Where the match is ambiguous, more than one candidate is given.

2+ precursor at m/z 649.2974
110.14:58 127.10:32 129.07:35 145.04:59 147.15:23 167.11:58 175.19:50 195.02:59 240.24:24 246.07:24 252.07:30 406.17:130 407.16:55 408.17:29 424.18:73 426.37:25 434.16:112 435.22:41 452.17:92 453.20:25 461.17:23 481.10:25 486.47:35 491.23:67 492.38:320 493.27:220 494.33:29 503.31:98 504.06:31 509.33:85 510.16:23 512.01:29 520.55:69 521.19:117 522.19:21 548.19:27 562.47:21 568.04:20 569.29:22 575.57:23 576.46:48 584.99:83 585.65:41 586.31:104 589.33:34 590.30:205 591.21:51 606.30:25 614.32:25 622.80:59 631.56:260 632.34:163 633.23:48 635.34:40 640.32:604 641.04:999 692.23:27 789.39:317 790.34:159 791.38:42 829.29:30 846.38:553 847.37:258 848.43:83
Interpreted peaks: y1 +R = 175.19, y2 +A = 246.07, y4 +SQ = 461.17, y5 +S = 548.19, y7 +GS = 692.23, y8 +P = 789.39, y9 +G = 846.38, y10^2 +H = 492.38, y11^2 +G = 521.19, y12^2 +Q = 584.99, b4 = 452.17, b5 +G = 509.33, b6 +P = 606.30, b2-H2O = 240.24, b4-H2O = 434.16, b5-H2O = 491.23, b6-NH3 = 589.33, a4 = 424.18, p-H2O^2 = 640.32, H immonium = 110.14, b4 13C = 453.20, b5 13C = 510.16, y8 13C = 790.34, y9 13C = 847.37
First choice: EQGHGPGSSSQAR
Confidence: high, 99%
PTMs: none
Formula: C50H80N20O21
Monoisotopic mass: 1296.5807 Da
Error: -0.3 ppm
Intensity explained: 48%
Backbone bonds with an ion: 10 of 12
Source protein: Insulin-like growth factor 2 mRNA-binding protein 2 (Igf2bp2, Q5SF07)
Protein positions: 171-183
Organism: Mus musculus
Measured neutral mass: 1296.580 Da
Order not fixed by the main ion series: G7-S8, S10-Q11

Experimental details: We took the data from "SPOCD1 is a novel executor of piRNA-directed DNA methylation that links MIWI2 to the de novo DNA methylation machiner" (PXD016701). This one is from Mus musculus. Sample details: material: foetal testis; time: embryonic day 16.5; genotype: wild type; treatment: benzonase; extract: anti-HA immunoprecipitation. Proteins were proteolysed with trypsin. Acquired on Orbitrap Fusion Lumos with HCD. The fragment scans are low resolution (about ±0.5 m/z).